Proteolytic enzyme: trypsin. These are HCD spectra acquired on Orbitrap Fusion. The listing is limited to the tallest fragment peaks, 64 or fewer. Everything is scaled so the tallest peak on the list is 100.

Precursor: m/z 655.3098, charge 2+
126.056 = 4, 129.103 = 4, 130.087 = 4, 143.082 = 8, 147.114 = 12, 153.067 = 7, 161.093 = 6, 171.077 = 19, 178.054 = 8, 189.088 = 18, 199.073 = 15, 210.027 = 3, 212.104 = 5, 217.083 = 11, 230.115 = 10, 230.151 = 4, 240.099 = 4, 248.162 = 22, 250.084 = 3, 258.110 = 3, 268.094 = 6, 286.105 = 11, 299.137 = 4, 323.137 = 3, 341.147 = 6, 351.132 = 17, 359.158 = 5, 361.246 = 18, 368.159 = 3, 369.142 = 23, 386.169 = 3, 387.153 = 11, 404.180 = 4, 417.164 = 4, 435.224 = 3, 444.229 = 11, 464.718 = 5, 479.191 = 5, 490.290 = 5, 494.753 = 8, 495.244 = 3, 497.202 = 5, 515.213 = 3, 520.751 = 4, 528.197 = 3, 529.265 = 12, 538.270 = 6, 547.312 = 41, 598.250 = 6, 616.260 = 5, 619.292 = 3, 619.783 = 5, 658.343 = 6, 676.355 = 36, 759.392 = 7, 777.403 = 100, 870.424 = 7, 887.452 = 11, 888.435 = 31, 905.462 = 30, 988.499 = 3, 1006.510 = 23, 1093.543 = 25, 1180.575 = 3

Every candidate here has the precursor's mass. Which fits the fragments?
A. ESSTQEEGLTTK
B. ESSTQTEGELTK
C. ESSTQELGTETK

(B)
Matched fragment ions of the b and y series: 8 for A, 12 for B and 8 for C.

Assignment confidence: very high
Fragment annotation: 147.11 (y1+) | 248.16 (y2+) | 361.25 (y3+) | 490.29 (y4+) | 547.31 (y5+) | 676.36 (y6+) | 777.40 (y7+) | 905.46 (y8+) | 1006.51 (y9+) | 1093.54 (y10+) | 1180.58 (y11+) | 217.08 (b2+) | 129.10 (y1-H2O+) | 130.09 (y1-NH3+) | 230.15 (y2-H2O+) | 658.34 (y6-H2O+) | 759.39 (y7-H2O+) | 887.45 (y8-H2O+) | 888.44 (y8-NH3+) | 444.23 (y8-H2O++) | 988.50 (y9-H2O+) | 494.75 (y9-H2O++) | 495.24 (y9-NH3++) | 538.27 (y10-H2O++) | 199.07 (b2-H2O+) | 286.11 (b3-H2O+) | 387.15 (b4-H2O+) | 515.21 (b5-H2O+) | 616.26 (b6-H2O+) | 189.09 (a2+) | 212.10 (internal TQ-H2O) | 230.12 (internal TQ) | 341.15 (internal QTE-H2O) | 359.16 (internal QTE) | 404.18 (internal SSTQ) | 417.16 (internal TEGE)